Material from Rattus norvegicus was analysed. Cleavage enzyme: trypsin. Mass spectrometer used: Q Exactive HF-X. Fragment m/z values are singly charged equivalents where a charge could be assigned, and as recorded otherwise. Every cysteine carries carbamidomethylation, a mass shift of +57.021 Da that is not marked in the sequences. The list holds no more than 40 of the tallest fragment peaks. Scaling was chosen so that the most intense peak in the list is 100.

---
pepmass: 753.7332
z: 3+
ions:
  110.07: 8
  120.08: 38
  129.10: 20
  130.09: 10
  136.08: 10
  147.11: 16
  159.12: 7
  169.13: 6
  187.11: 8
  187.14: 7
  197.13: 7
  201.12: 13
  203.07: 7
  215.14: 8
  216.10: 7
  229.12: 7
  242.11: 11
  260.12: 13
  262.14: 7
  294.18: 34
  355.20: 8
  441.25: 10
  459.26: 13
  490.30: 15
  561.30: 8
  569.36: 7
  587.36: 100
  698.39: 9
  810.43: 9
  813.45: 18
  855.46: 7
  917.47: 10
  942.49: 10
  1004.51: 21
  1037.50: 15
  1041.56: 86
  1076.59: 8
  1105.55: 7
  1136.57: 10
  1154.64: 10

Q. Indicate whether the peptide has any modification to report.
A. No modifications to list.

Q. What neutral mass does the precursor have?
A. 2258.178 Da = 3 × (m/z − 1.00728).

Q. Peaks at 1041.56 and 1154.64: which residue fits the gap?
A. Gap 113.08: leucine or isoleucine (L/I), residue mass 113.08.

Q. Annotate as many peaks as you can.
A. 147.11 [y1 +K], 294.18 [y2 +F], 197.13 [y3 2+ +V], 490.30 [y4 +P], 587.36 [y5 +P], 917.47 [y8 +DSQ], 1004.51 [y9 +S], 1105.55 [y10 +T], 187.11 [b2 +VS], 813.45 [b7], 1041.56 [b9 +LD], 1154.64 [b10 +L], 129.10 [y1-H2O], 130.09 [y1-NH3], 698.39 [y6-NH3], 187.14 [internal LT-CO], 201.12 [internal SL], 203.07 [internal SD], 215.14 [internal LT], 216.10 [internal SQ], 229.12 [internal LD], 441.25 [internal PPVF], 120.08 [immonium F]

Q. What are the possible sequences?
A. VSLERLDLDLTSDSQPPVFK
Chance of being right: 99%

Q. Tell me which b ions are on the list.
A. b2, b7, b9 and b10.

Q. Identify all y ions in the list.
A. y1, y2, y3, y4, y5, y8, y9 and y10.